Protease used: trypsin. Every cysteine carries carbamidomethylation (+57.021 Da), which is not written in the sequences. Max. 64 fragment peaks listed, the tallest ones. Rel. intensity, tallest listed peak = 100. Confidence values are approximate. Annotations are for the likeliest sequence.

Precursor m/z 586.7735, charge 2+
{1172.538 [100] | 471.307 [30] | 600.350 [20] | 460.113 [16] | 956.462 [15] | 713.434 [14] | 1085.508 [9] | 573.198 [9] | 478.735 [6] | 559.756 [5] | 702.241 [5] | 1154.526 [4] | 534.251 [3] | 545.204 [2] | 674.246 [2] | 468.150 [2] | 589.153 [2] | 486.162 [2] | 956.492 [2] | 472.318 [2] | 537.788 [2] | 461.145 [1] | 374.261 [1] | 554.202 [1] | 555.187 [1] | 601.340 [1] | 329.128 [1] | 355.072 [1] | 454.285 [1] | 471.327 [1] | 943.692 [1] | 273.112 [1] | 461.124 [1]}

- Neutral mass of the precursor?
  1171.532 Da = 2 × (m/z − 1.00728).

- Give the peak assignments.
  * 471.307 = y4
* 600.350 = y5 +E
* 713.434 = y6 +I
* 956.462 = y7 +Y(+79.97)
* 478.735 = y7 2+
* 1085.508 = y8 +E
* 460.113 = b3 +SEY(+79.97)
* 573.198 = b4 +I
* 702.241 = b5 +E
* 534.251 = y8-H2O 2+
* 555.187 = b4-H2O
* 545.204 = a4
* 674.246 = a5
* 537.788 = prec-H3PO4 2+
* 1172.538 = prec
* 486.162 = internal EY(+79.97)I

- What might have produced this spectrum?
  SEY(+79.97)IEPAKR
Probability: 0.99